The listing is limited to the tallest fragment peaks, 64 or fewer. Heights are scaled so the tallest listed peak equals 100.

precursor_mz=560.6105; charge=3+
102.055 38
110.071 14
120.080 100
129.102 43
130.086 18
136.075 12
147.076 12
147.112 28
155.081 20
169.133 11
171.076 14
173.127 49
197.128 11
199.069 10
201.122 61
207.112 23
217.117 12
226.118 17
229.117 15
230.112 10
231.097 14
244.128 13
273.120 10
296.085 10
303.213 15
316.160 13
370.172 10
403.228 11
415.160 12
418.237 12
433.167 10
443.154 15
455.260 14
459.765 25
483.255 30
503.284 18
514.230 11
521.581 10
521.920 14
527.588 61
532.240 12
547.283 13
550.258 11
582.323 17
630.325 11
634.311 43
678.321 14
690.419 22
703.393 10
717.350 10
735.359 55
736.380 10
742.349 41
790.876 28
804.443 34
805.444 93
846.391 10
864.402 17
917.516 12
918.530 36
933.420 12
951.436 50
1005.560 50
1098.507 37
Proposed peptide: VPGASGIFSETSEDRK, 99%
Molecular formula: C71H114N20O27; Mass error: -3.9 ppm; Share of listed intensity explained: 50%; Bonds covered: 12 of 15; Organism: Blautia producta; Observed mass: 1678.810 Da; Residues whose order the peaks leave open: G3-A4, S5-I7
Peak identities:
m/z 102.055: E immonium
m/z 120.080: F immonium
m/z 129.102: y1-H2O
m/z 130.086: y1-NH3
m/z 147.112: y1
m/z 169.133: a2
m/z 197.128: b2
m/z 226.118: int(PGA)
m/z 273.120: int(GASG)
m/z 303.213: y2
m/z 370.172: int(PGASG)
m/z 418.237: y3
m/z 483.255: int(PGASGI)
m/z 527.588: y15 3+
m/z 547.283: y4
m/z 582.323: b7
m/z 634.311: y5
m/z 678.321: y12 2+
m/z 717.350: y6-H2O
m/z 735.359: y6
m/z 742.349: y14 2+
m/z 790.876: y15 2+
m/z 846.391: y7-H2O
m/z 864.402: y7
m/z 933.420: y8-H2O
m/z 951.436: y8
m/z 1098.507: y9

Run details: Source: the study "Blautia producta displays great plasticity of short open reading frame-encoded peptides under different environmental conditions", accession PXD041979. Sample organism: Blautia producta ATCC 27340 = DSM 2950. Conditions of this sample: strain: DSM 2950; genome: CP039126; material: cells; time: exponential phase; medium: YCFA; extract: low-molecular-weight fraction, basic depletion (ACN/TEAB). The digest was prepared with trypsin. How were the ions fragmented? By HCD.